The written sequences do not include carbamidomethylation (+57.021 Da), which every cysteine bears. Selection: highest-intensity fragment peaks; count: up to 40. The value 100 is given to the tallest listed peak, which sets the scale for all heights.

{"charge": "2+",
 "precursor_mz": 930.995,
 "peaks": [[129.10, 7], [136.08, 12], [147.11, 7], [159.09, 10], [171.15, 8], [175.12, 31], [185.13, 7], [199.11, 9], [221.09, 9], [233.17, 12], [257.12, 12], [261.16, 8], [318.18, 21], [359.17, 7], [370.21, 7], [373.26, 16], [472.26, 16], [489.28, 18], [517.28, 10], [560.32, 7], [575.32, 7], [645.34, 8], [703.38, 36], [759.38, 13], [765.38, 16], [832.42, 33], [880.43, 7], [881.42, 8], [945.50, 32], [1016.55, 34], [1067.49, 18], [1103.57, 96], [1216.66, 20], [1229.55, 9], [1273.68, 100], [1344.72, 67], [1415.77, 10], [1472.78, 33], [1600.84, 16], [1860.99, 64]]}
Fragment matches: y1 = 175.12, y3 = 373.26, y5 = 575.32, y7 = 703.38, y8 = 832.42, y9 = 945.50, y10 = 1016.55, y11 = 1103.57, y12 = 1216.66, y13 = 1273.68, y14 = 1344.72, y15 = 1415.77, y16 = 1472.78, y18 = 1600.84, b2 = 261.16, b3 = 318.18, b6 = 517.28, b8 = 645.34, a2 = 233.17, a6 = 489.28, precursor = 1860.99, AL internal = 185.13, GAGA internal = 257.12
Best match: LFGAGAAGLSALEGASDVVR (0.99)
Elemental formula: C81H133N23O27
Calculated monoisotopic mass: 1859.9741 Da
Intensity explained: 80%
Backbone bonds with an ion: 15 of 19
Protein match: Transporter (SRIMR7_15785, A0ABY3Z005)
Location: 217-236
Taxon: Streptomyces rimosus
Precursor neutral mass: 1859.975 Da
Order not fixed by the main ion series: L1-F2, G14-A15, S16-D17

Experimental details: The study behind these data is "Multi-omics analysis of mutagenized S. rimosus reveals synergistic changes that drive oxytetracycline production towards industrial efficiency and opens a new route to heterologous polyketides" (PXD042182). Taxon: Streptomyces rimosus subsp. rimosus. Peptides were generated by digestion with trypsin. Mass spectrometer: Q Exactive HF. These are deconvoluted peaks, so an ion of higher charge, the precursor included, can appear at its 1+ m/z.